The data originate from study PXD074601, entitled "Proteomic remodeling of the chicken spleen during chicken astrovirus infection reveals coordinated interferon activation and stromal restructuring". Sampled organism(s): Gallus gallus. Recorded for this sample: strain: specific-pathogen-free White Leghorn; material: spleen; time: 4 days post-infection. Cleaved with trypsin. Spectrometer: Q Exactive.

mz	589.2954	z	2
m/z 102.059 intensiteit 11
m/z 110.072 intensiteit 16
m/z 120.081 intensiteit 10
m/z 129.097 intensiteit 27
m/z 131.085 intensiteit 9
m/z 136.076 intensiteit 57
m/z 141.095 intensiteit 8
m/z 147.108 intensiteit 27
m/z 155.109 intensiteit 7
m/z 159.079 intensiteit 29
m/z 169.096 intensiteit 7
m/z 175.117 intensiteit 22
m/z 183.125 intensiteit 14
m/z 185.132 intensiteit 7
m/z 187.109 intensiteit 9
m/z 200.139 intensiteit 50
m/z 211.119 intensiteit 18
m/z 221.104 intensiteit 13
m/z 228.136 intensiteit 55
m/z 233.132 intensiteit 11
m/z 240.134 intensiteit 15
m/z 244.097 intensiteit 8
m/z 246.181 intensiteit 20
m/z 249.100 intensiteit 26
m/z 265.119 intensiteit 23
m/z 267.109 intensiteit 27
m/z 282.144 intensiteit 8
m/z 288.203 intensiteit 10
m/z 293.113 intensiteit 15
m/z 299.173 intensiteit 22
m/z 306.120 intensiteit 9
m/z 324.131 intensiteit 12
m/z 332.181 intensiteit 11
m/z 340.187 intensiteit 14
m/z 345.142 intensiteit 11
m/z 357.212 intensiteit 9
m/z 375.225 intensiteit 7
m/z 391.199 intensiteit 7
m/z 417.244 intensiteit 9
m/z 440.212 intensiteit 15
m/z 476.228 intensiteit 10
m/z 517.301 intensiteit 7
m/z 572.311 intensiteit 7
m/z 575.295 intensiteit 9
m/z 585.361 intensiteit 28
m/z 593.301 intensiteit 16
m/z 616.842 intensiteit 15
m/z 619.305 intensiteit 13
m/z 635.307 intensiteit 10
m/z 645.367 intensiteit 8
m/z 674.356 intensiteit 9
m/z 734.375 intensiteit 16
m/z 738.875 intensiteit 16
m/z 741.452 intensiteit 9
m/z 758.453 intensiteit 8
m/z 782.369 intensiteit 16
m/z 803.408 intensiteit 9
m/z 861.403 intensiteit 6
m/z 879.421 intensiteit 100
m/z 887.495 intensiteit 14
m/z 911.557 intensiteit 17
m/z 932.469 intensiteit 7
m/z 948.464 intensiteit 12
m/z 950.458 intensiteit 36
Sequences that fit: {"NLAPYSDELR": 0.90}
Modified residues: none | Chemical formula: C51H80N14O18 | Theoretical neutral mass: 1176.5775 Da | Mass error: -1.1 ppm | Measured neutral mass: 1176.576 Da | Residues whose order the peaks leave open: N1-L2, S6-D7
Fragment ions:
m/z 102.059 intensiteit 11 <unassigned>
m/z 110.072 intensiteit 16 <unassigned>
m/z 120.081 intensiteit 10 <unassigned>
m/z 129.097 intensiteit 27 <unassigned>
m/z 131.085 intensiteit 9 <unassigned>
m/z 136.076 intensiteit 57 <Y immonium>
m/z 141.095 intensiteit 8 <unassigned>
m/z 147.108 intensiteit 27 <unassigned>
m/z 155.109 intensiteit 7 <unassigned>
m/z 159.079 intensiteit 29 <unassigned>
m/z 169.096 intensiteit 7 <unassigned>
m/z 175.117 intensiteit 22 <y1>
m/z 183.125 intensiteit 14 <unassigned>
m/z 185.132 intensiteit 7 <unassigned>
m/z 187.109 intensiteit 9 <unassigned>
m/z 200.139 intensiteit 50 <a2>
m/z 211.119 intensiteit 18 <unassigned>
m/z 221.104 intensiteit 13 <unassigned>
m/z 228.136 intensiteit 55 <b2>
m/z 233.132 intensiteit 11 <unassigned>
m/z 240.134 intensiteit 15 <unassigned>
m/z 244.097 intensiteit 8 <unassigned>
m/z 246.181 intensiteit 20 <unassigned>
m/z 249.100 intensiteit 26 <unassigned>
m/z 265.119 intensiteit 23 <unassigned>
m/z 267.109 intensiteit 27 <unassigned>
m/z 282.144 intensiteit 8 <b3-NH3>
m/z 288.203 intensiteit 10 <y2>
m/z 293.113 intensiteit 15 <unassigned>
m/z 299.173 intensiteit 22 <b3>
m/z 306.120 intensiteit 9 <unassigned>
m/z 324.131 intensiteit 12 <unassigned>
m/z 332.181 intensiteit 11 <unassigned>
m/z 340.187 intensiteit 14 <unassigned>
m/z 345.142 intensiteit 11 <unassigned>
m/z 357.212 intensiteit 9 <unassigned>
m/z 375.225 intensiteit 7 <unassigned>
m/z 391.199 intensiteit 7 <unassigned>
m/z 417.244 intensiteit 9 <y3>
m/z 440.212 intensiteit 15 <y7^2>
m/z 476.228 intensiteit 10 <unassigned>
m/z 517.301 intensiteit 7 <unassigned>
m/z 572.311 intensiteit 7 <unassigned>
m/z 575.295 intensiteit 9 <unassigned>
m/z 585.361 intensiteit 28 <unassigned>
m/z 593.301 intensiteit 16 <unassigned>
m/z 616.842 intensiteit 15 <unassigned>
m/z 619.305 intensiteit 13 <y5>
m/z 635.307 intensiteit 10 <unassigned>
m/z 645.367 intensiteit 8 <unassigned>
m/z 674.356 intensiteit 9 <unassigned>
m/z 734.375 intensiteit 16 <unassigned>
m/z 738.875 intensiteit 16 <unassigned>
m/z 741.452 intensiteit 9 <unassigned>
m/z 758.453 intensiteit 8 <unassigned>
m/z 782.369 intensiteit 16 <y6>
m/z 803.408 intensiteit 9 <unassigned>
m/z 861.403 intensiteit 6 <y7-H2O>
m/z 879.421 intensiteit 100 <y7>
m/z 887.495 intensiteit 14 <unassigned>
m/z 911.557 intensiteit 17 <unassigned>
m/z 932.469 intensiteit 7 <unassigned>
m/z 948.464 intensiteit 12 <unassigned>
m/z 950.458 intensiteit 36 <y8>